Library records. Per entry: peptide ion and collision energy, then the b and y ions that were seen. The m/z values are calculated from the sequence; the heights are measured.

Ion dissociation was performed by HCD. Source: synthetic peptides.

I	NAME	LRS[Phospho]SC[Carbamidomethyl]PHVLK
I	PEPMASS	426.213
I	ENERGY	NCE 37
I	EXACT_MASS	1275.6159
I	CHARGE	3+
#mass,RA,Ion
147.113,100.0,y1
248.666,10.0,y4++
260.197,37.0,y2
270.192,27.0,b2
297.192,13.0,y5++
342.630,7.0,b5++
359.265,31.0,y3
377.207,8.0,y6++
459.686,53.0,b7++
496.324,27.0,y4
524.223,6.0,b4
593.377,26.0,y5
684.253,65.0,b5
753.408,4.0,y6
781.306,12.0,b6
918.365,10.0,b7

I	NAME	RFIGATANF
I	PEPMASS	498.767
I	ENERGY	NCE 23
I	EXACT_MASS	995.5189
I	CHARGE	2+
#mass,RA,Ion
166.086,52.0,y1
280.129,50.0,y2
304.177,3.0,b2
323.687,9.0,b6++
351.166,6.0,y3
359.206,11.0,b7++
416.227,10.0,b8++
417.261,13.0,b3
452.214,8.0,y4
474.282,6.0,b4
545.319,49.0,b5
580.273,2.0,y6
646.367,69.0,b6
693.357,1.0,y7
717.404,100.0,b7
831.447,92.0,b8

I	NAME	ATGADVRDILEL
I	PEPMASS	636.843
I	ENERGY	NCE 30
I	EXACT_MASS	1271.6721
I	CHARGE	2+
#mass,RA,Ion
132.102,33.3,y1
173.092,47.0,b2
230.114,9.1,b3
261.145,19.7,y2
301.151,9.1,b4
374.229,7.6,y3
393.691,7.6,b8++
416.178,6.1,b5
450.233,13.6,b9++
506.775,6.1,b10++
515.246,1.5,b6
571.296,7.6,b11++
671.347,6.1,b7
758.441,16.7,y6
786.374,25.8,b8
857.509,27.3,y7
899.458,68.2,b9
972.536,34.8,y8
1012.542,100.0,b10
1043.573,10.6,y9
1100.595,72.7,y10
1141.585,37.9,b11

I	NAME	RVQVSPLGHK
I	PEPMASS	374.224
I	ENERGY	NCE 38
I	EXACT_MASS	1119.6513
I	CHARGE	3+
#mass,RA,Ion
147.113,5.0,y1
192.621,6.0,b3++
256.177,30.0,b2
276.169,3.0,y5++
284.172,16.0,y2
285.672,3.0,b5++
341.193,21.0,y3
384.235,100.0,b3
454.277,14.0,y4
483.304,28.0,b4
551.330,20.0,y5
570.336,6.0,b5
638.362,3.0,y6

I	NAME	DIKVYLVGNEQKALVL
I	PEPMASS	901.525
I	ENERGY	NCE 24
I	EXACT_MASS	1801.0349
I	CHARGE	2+
#mass,RA,Ion
229.118,3.0,b2
231.170,10.0,y2
344.254,2.0,y3
357.213,9.0,b3
415.292,2.0,y4
456.282,33.0,b4
543.386,5.0,y5
619.345,18.0,b5
694.383,5.0,b12++
729.901,46.0,b13++
732.429,22.0,b6
786.443,89.0,b14++
787.469,10.0,y14++
800.488,2.0,y7
831.497,40.0,b7
835.977,100.0,b15++
844.011,11.0,y15++
888.519,5.0,b8
914.531,3.0,y8
971.552,22.0,y9
1002.562,2.0,b9
1070.620,11.0,y10
1131.604,4.0,b10
1183.704,6.0,y11
1259.663,5.0,b11
1346.768,8.0,y12
1387.758,1.0,b12
1445.836,2.0,y13
1458.795,1.0,b13

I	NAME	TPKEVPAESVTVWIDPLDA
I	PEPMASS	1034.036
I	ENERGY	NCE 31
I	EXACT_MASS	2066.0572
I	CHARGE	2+
#mass,RA,Ion
205.082,5.0,y2
318.166,7.0,y3
415.219,100.0,y4
456.245,7.0,b4
530.246,35.0,y5
555.314,33.0,b5
570.301,6.0,b11++
619.835,3.0,b12++
643.330,3.0,y6
712.875,6.0,b13++
723.404,4.0,b7
829.409,16.0,y7
852.446,12.0,b8
939.478,5.0,b9
983.512,3.0,y18++
1038.547,10.0,b10
1139.594,10.0,b11
1238.663,33.0,b12
1424.742,9.0,b13
1537.826,10.0,b14
1652.853,10.0,b15

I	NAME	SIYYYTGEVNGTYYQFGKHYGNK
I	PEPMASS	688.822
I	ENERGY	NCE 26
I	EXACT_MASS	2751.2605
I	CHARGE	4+
#mass,RA,Ion
147.113,2.1,y1
201.123,38.7,b2
364.187,17.2,b3
481.241,10.8,y4
527.250,9.7,b4
592.622,5.4,y15+++
618.299,8.6,y5
621.307,100.0,y10++
702.838,22.6,y11++
742.680,15.1,y19+++
753.362,14.0,y12++
781.873,46.2,y13++
791.361,16.1,b6
803.416,10.8,y7
831.378,19.4,b21+++
838.894,68.8,y14++
888.429,23.7,y15++
977.425,9.7,b8
981.461,43.0,y17++
1031.984,32.3,y18++
1113.516,18.3,y19++

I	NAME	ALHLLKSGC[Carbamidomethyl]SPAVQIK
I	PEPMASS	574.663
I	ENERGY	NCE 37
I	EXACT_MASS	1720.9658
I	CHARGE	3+
#mass,RA,Ion
147.113,49.0,y1
185.128,8.0,b2
260.197,33.0,y2
322.187,100.0,b3
328.211,30.0,y6++
371.727,3.0,y7++
382.245,2.0,b7++
388.255,22.0,y3
410.756,1.0,b8++
435.271,43.0,b4
487.324,21.0,y4
534.287,7.0,b10++
548.355,24.0,b5
558.361,24.0,y5
582.813,8.0,b11++
587.816,24.0,y11++
618.332,21.0,b12++
644.358,11.0,y12++
655.414,67.0,y6
667.866,4.0,b13++
676.450,2.0,b6
700.900,7.0,y13++
742.446,20.0,y7
763.482,2.0,b7
769.430,5.0,y14++
902.476,5.0,y8
959.498,11.0,y9
980.535,3.0,b9
1046.530,28.0,y10
1067.567,4.0,b10
1174.625,8.0,y11
1235.656,2.0,b12
1287.709,4.0,y12
1334.725,2.0,b13

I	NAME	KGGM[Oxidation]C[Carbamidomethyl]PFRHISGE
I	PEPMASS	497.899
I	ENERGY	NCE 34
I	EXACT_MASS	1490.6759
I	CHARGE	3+
#mass,RA,Ion
148.060,100.0,y1
186.124,2.0,b2
195.594,2.0,b4++
205.082,63.0,y2
292.114,34.0,y3
390.181,3.0,b4
405.198,5.0,y4
471.743,7.0,y8++
475.720,10.0,b8++
542.257,6.0,y5
544.250,86.0,b9++
550.211,5.0,b5
551.759,8.0,y9++
600.792,19.0,b10++
625.276,1.0,y10++
644.308,11.0,b11++
653.787,5.0,y11++
672.819,7.0,b12++
682.298,32.0,y12++
698.358,8.0,y6
794.332,1.0,b7
845.426,3.0,y7
942.479,12.0,y8
1102.510,2.0,y9